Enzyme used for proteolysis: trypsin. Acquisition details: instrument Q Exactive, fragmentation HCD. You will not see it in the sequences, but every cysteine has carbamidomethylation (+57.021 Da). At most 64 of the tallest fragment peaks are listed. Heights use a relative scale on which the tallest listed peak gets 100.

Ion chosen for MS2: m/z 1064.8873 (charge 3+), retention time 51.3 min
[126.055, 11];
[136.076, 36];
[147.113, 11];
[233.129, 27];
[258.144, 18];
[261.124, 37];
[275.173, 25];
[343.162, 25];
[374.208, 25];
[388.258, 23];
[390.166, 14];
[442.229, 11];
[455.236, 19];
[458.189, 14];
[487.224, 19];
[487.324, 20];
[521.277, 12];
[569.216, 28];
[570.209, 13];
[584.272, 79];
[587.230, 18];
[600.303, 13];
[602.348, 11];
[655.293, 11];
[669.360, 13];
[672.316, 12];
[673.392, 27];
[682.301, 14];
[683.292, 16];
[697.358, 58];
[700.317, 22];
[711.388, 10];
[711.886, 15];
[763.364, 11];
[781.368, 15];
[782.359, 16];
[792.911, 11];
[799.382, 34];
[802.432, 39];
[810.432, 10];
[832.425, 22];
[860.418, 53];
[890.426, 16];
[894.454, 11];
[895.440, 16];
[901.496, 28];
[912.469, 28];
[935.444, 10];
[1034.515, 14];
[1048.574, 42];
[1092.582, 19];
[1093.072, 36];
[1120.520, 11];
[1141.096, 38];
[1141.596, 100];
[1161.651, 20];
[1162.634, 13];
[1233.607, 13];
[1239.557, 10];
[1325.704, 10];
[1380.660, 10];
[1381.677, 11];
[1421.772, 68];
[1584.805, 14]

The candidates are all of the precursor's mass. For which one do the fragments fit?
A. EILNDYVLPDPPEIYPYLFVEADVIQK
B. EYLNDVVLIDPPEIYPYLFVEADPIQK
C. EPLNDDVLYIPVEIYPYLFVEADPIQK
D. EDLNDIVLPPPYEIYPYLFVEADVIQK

D: EDLNDIVLPPPYEIYPYLFVEADVIQK. Matched b and y ions by option: 14 for A, 3 for B, 3 for C and 20 for D.

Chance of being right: 99%
Matched peaks:
147.113,y1 +K
275.173,y2 +Q
388.258,y3 +I
487.324,y4 +V
602.348,y5 +D
673.392,y6 +A
802.432,y7 +E
901.496,y8 +V
1048.574,y9 +F
1161.651,y10 +L
1421.772,y12 +PY
711.388,y12++
1584.805,y13 +Y
792.911,y13++
1092.582,y18++
1141.096,y19++ +P
587.230,b5
700.317,b6 +I
799.382,b7 +V
912.469,b8 +L
258.144,y2-NH3
569.216,b5-H2O
570.209,b5-NH3
682.301,b6-H2O
683.292,b6-NH3
781.368,b7-H2O
782.359,b7-NH3
894.454,b8-H2O
895.440,b8-NH3
233.129,internal PY-CO
261.124,internal PY
343.162,internal DLN
374.208,internal IYP
390.166,internal PYE
442.229,internal NDIV
458.189,internal DLND
487.224,internal PPYE
521.277,internal PYLF
584.272,internal PPPYE
600.303,internal PPYEI
697.358,internal PPPYEI
763.364,internal PPYEIY
136.076,imm. Y
711.886,y12++ iso1
1141.596,y19++ iso1